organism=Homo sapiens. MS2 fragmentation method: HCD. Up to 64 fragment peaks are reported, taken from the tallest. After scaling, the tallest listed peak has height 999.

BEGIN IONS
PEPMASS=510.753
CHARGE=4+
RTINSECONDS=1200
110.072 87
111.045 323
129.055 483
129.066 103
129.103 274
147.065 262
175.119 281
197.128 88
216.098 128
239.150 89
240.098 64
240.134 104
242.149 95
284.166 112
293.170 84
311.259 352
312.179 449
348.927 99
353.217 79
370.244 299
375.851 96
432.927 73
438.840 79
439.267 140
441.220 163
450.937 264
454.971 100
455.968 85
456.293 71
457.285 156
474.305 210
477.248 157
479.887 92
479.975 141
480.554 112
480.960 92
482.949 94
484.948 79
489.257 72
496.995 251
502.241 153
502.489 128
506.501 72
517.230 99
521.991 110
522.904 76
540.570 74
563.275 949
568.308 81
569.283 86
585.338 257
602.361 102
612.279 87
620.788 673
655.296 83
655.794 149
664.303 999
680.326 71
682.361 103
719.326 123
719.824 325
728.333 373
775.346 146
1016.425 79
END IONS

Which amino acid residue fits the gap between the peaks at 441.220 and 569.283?
Measured gap 128.063 versus residue mass 128.059: a match to glutamine (Q).

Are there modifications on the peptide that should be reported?
No modifications to list.

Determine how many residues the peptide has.
17 amino acid residues.

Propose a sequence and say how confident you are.
#1 KQLSQQSDGDRDLQEHR - firm

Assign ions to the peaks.
m/z 110.072: imm H
m/z 175.119: y1
m/z 216.098: int(SQ)
m/z 239.150: b2-18
m/z 240.134: b2-17
m/z 242.149: int(QL)
m/z 284.166: b5-18(2+)
m/z 293.170: b5(2+)
m/z 312.179: y2
m/z 353.217: b3-17
m/z 370.244: b3
m/z 375.851: y9(3+)
m/z 439.267: b4-18
m/z 441.220: y3
m/z 477.248: y7(2+)
m/z 506.501: parent-17(4+)
m/z 563.275: y9(2+)
m/z 568.308: b5-17
m/z 569.283: y4
m/z 585.338: b5
m/z 612.279: y10-17(2+)
m/z 620.788: y10(2+)
m/z 655.296: y11-18(2+)
m/z 655.794: y11-17(2+)
m/z 664.303: y11(2+)
m/z 682.361: y5
m/z 719.326: y12-18(2+)
m/z 719.824: y12-17(2+)
m/z 728.333: y12(2+)

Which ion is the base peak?
The identity of the m/z 664.303 peak is y11(2+): the last 11 residues (SDGDRDLQEHR), charge 2+.

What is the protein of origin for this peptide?
Exocyst complex component 8 (EXOC8, Q8IYI6), residues 29 to 45.